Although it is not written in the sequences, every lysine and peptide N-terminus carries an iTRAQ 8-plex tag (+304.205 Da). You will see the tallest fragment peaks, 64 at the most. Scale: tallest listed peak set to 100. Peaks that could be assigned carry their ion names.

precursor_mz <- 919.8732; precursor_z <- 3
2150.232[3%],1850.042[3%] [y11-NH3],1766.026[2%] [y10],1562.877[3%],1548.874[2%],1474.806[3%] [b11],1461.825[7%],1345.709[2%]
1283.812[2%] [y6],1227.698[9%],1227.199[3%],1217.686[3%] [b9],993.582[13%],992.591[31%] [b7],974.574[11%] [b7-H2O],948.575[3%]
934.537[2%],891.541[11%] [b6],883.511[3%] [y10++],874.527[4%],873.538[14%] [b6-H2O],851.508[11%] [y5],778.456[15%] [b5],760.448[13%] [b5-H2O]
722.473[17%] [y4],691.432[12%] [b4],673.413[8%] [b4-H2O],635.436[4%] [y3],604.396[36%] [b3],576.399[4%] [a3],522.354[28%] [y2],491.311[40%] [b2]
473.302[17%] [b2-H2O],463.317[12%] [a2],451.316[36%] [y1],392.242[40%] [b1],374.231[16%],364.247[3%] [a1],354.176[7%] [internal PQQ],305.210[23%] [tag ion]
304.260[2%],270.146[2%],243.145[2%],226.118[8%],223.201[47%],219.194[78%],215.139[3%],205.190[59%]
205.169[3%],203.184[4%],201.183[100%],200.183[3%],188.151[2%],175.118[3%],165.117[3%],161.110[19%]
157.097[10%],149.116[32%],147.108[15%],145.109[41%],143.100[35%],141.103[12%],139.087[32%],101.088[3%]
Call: SVISSITPQQEKESIAK
Assignment confidence: secure
Other possibilities: none
Modified residues: only the fixed ones
Molecular formula: C100[13C]21H209N30[15N]3O38
Error: -2.7 ppm
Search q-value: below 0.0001
From protein: ATP synthase subunit b (A0A3Q1FXG5)
Protein positions: 218-234
Taxon: Acanthochromis polyacanthus
Precursor neutral mass: 2756.598 Da

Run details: Sample organism: Acanthochromis polyacanthus. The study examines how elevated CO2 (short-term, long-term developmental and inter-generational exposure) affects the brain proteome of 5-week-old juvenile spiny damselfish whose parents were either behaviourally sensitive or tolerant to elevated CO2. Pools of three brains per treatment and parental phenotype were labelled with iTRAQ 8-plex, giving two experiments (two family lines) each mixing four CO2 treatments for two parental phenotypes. Whole brain proteins from AllPrep flow-through, acetone precipitated, urea lysis, trypsin digestion, Sep-Pak desalting, iTRAQ 8-plex labelling of pooled samples, SCX fractionation into 15 fractions, nanoLC-MS/MS on Q Exactive HF, positive mode, top-10 HCD, three technical replicates. Sample details: material: whole brain; time: juvenile, 5 weeks old; extract: protein, tryptic peptides, SCX fractionated; mixed channels: control and elevated CO2 (short-term, long-term, inter-generational) for sensitive and tolerant parental phenotypes. Protease for the digest: trypsin. Note that the instrument was Q Exactive HF.